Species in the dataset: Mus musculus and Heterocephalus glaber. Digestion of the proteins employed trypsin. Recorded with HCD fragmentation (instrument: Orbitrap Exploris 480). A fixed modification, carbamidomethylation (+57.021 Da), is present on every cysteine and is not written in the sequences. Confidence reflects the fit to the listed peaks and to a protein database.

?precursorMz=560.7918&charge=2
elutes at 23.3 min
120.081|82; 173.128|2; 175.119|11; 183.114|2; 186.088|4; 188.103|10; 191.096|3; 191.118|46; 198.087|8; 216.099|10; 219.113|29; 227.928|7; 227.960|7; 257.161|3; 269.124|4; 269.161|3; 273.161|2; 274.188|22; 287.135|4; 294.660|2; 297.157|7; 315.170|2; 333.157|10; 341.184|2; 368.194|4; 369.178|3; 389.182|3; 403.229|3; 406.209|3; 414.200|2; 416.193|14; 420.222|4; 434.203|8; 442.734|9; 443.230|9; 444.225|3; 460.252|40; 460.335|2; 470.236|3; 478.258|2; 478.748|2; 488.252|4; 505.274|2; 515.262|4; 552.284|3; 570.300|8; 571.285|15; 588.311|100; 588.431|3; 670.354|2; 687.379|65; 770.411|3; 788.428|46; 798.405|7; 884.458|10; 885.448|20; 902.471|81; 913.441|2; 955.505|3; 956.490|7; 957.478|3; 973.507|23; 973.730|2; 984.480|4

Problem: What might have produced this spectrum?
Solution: FANTVQGEVR, probability 0.99

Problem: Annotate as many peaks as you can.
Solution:
mz,ion
120.081,Imm-F
175.119,y1
186.088,int(AN)
188.103,int(NT-CO)
191.118,a2
198.087,int(NT-H2O)
216.099,int(NT)
219.113,b2
257.161,y2-NH3
269.124,int(ANT-H2O)
274.188,y2
287.135,int(ANT)
294.660,y5^2+
333.157,b3
403.229,y3
406.209,a4
414.200,int(VQGE)
416.193,b4-H2O
434.203,b4
442.734,y8-H2O^2+
443.230,y4-NH3
460.252,y4
478.748,y9-NH3^2+
515.262,b5-H2O
570.300,y5-H2O
571.285,y5-NH3
588.311,y5
670.354,y6-NH3
687.379,y6
770.411,y7-H2O
788.428,y7
884.458,y8-H2O
885.448,y8-NH3
902.471,y8
955.505,y9-H2O
956.490,y9-NH3
973.507,y9

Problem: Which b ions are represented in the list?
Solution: b2, b3 and b4.